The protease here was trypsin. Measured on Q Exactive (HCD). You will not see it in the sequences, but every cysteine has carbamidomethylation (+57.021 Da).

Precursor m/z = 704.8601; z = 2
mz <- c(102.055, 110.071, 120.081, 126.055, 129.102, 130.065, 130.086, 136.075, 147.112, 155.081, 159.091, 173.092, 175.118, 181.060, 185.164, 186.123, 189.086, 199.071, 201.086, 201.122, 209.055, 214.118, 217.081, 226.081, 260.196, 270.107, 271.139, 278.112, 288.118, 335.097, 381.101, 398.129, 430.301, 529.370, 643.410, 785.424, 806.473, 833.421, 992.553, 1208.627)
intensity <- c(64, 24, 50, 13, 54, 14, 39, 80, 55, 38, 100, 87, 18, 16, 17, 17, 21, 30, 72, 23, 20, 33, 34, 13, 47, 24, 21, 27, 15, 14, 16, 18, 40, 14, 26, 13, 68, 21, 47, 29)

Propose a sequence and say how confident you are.
AESEWYNVGIIK
Conf.: 99%
Runners-up: -

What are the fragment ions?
{"immonium E": 102.055, "y1-H2O": 129.102, "y1-NH3": 130.086, "immonium Y": 136.075, "y1": 147.112, "immonium W": 159.091, "a2": 173.092, "int(NV-CO)": 186.123, "int(ES-CO)": 189.086, "int(ES-H2O)": 199.071, "b2": 201.086, "int(NV)": 214.118, "int(ES)": 217.081, "y2": 260.196, "b3-H2O": 270.107, "int(NVG)": 271.139, "int(YN)": 278.112, "b3": 288.118, "y4": 430.301, "y5": 529.370, "y6": 643.410, "y7": 806.473, "y8": 992.553, "y10": 1208.627}

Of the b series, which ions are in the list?
b2 and b3.

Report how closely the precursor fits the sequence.
A theoretical m/z of 704.8590 puts the error at +1.6 ppm.

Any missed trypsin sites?
Missed cleavages: none.